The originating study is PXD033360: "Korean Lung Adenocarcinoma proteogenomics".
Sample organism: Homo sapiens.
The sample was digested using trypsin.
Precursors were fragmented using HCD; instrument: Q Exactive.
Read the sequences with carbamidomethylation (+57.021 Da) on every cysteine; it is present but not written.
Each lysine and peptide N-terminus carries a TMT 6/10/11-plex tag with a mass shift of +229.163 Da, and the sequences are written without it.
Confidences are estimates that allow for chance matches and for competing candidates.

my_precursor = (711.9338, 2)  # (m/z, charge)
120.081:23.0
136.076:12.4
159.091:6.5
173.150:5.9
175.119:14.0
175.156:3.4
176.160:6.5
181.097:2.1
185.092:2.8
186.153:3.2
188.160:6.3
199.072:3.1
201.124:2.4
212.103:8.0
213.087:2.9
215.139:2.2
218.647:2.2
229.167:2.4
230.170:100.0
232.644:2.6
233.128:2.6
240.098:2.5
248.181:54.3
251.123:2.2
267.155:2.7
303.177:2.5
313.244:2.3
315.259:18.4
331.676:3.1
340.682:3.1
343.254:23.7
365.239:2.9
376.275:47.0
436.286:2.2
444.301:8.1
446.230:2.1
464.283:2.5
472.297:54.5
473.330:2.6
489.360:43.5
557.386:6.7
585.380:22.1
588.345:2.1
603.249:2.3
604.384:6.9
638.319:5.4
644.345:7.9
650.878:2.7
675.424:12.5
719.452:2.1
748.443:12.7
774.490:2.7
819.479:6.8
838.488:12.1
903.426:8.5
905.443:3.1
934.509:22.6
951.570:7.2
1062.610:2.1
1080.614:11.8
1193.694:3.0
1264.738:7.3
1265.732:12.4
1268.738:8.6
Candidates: {"LEIYADLK": "secure, 99%"}
Chemical formula: C61[13C]8H113N11[15N]2O18 | Monoisotopic mass: 1421.8536 Da | Mass error: -0.4 ppm | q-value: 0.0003 | Organism: Homo sapiens
Fragment ions:
376.275: y1
489.360: y2
604.384: y3
675.424: y4
838.488: y5
951.570: y6
1080.614: y7
343.254: b1
472.297: b2
585.380: b3
748.443: b4
819.479: b5
934.509: b6
1062.610: y7-H2O
315.259: a1
444.301: a2
557.386: a3
136.076: immonium Y
230.170: intact tag